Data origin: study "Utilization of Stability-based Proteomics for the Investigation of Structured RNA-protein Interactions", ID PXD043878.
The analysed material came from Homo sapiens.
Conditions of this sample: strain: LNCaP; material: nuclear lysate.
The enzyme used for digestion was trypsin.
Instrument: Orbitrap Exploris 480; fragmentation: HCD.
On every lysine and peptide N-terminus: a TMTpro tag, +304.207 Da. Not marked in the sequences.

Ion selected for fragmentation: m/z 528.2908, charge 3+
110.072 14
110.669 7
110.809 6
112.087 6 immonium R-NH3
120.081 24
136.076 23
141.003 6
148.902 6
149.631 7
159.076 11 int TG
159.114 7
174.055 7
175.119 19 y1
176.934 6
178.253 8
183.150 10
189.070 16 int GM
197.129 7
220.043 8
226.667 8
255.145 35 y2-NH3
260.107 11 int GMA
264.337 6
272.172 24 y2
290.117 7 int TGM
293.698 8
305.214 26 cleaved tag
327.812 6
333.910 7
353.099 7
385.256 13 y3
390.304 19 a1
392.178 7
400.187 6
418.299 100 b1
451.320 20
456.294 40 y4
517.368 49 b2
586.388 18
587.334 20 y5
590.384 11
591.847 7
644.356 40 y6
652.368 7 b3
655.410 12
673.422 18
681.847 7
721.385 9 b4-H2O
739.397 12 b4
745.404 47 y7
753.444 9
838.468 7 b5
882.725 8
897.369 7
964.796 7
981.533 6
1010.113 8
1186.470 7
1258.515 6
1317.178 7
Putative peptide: LVC(+31.99)SVTGMALPR - 90%
Formula: C61[13C]7H120N16[15N]2O20S2; Theoretical neutral mass: 1581.8543 Da; Mass error: -2.4 ppm; Intensity explained: 59%; Bonds covered: 11 of 11; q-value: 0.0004; Precursor neutral mass: 1581.851 Da; Stretches of unproven order: none